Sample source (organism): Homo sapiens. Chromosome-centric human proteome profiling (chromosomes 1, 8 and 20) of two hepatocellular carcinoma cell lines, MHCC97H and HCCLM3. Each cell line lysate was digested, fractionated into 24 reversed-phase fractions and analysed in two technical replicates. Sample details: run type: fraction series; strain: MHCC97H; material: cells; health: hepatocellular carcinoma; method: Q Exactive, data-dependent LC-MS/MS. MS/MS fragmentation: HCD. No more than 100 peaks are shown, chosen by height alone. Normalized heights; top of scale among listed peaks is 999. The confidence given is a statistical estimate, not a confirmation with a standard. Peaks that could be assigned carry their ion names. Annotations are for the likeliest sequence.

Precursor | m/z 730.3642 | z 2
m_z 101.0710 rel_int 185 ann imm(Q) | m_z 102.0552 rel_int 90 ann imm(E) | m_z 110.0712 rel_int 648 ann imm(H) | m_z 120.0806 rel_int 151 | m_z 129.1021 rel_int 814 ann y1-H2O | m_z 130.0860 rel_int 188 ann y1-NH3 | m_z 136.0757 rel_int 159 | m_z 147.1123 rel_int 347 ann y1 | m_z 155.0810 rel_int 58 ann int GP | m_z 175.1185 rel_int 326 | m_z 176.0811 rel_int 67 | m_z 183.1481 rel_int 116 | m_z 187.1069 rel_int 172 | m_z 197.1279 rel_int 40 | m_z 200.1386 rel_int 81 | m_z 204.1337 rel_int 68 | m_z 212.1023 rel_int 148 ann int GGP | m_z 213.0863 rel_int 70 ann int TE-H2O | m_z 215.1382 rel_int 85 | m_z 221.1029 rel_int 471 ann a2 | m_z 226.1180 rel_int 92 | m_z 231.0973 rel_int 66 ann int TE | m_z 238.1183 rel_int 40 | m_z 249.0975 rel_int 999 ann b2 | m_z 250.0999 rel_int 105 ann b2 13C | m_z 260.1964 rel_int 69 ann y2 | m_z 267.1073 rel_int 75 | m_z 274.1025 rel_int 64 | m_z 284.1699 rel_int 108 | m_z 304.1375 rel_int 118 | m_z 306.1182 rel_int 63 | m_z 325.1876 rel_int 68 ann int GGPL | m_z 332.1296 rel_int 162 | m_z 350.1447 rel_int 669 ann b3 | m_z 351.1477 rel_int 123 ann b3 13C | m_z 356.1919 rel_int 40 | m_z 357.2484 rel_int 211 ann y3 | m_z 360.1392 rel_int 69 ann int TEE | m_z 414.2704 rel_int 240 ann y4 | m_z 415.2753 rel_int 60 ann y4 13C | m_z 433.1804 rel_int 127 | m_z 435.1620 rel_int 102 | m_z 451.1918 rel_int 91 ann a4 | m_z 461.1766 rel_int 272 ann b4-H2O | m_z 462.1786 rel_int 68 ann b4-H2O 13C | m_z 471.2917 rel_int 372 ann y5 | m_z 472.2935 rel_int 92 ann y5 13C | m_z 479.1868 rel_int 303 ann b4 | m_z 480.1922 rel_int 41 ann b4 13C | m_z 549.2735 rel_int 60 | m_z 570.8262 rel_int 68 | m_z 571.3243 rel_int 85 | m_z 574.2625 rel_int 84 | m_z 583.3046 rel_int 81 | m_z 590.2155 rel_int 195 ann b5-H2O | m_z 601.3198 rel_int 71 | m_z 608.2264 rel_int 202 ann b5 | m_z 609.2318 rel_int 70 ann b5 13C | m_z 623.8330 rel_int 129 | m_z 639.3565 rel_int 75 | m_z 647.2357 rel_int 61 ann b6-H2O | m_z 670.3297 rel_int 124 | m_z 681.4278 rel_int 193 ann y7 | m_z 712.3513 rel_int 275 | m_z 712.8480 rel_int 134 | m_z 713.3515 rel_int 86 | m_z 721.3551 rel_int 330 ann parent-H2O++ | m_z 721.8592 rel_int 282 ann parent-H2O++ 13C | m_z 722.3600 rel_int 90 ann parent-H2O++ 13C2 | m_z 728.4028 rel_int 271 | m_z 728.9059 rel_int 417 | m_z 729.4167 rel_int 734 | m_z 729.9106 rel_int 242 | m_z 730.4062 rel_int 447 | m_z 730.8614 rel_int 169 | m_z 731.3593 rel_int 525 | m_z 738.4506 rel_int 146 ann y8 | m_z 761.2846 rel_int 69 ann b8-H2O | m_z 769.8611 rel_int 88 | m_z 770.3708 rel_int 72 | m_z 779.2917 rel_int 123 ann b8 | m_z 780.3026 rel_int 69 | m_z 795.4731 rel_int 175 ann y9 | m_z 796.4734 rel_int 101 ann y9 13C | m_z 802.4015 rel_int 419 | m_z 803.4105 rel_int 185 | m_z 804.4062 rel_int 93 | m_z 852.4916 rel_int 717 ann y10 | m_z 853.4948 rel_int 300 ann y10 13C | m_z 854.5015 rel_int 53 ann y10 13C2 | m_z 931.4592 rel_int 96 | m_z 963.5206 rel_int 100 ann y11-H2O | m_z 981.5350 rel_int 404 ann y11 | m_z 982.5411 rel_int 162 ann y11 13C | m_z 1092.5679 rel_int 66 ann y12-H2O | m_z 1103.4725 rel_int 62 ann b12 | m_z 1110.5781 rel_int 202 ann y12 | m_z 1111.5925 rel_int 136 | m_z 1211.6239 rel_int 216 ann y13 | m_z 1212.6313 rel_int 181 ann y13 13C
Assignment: [Gln->pyro-Glu]-QHTEEGGGPLGGPLK (99%)
Modified residues: cyclisation to pyroglutamate on the N-terminus; Monoisotopic mass: 1458.7103 Da; Bond coverage: 12 of 14; Protein: tRNA dimethylallyltransferase (TRIT1, Q9H3H1); Precursor neutral mass: 1458.714 Da